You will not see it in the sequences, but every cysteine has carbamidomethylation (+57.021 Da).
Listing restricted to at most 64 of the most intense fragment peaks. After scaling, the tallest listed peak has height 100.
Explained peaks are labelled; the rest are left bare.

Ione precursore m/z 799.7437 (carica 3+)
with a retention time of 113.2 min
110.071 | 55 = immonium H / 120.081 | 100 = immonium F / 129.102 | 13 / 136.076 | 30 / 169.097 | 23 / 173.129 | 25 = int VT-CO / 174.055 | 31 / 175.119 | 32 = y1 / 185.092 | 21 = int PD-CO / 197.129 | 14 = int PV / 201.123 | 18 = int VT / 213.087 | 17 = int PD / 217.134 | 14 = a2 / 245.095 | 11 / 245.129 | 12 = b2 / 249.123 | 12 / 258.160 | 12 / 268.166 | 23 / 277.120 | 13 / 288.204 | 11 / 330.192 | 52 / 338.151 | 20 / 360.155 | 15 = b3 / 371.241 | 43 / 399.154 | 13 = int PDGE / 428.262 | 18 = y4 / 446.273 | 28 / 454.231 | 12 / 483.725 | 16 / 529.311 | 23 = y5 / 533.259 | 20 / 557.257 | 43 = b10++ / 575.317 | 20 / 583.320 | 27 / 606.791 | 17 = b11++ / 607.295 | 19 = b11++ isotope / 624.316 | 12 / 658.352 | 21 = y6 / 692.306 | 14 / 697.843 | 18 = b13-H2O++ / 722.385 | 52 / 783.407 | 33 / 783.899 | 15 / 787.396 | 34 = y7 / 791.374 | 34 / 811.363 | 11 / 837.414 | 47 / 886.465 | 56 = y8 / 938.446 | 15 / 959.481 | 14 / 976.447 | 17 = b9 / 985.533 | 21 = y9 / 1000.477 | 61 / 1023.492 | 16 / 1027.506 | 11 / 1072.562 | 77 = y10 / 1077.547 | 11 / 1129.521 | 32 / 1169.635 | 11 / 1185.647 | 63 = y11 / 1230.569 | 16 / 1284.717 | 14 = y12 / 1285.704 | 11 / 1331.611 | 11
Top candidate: FPDGEVVTMHVISVVEETPVGR 99%
Elemental formula: C106H169N27O34S
Theoretical neutral mass: 2396.2046 Da
Share of listed intensity explained: 48%
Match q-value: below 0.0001
Taxon: Mycobacterium tuberculosis
Precursor neutral mass: 2396.209 Da
Order not fixed by the main ion series: F1-P2, G4-M9, P19-G21

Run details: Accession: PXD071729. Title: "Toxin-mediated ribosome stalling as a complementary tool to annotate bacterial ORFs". This sample is of Mycobacterium tuberculosis H37Rv origin. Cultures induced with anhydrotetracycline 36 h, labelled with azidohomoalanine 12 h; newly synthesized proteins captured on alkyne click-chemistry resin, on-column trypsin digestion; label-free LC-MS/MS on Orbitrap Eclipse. Proteolysis: trypsin. Run on Orbitrap Eclipse.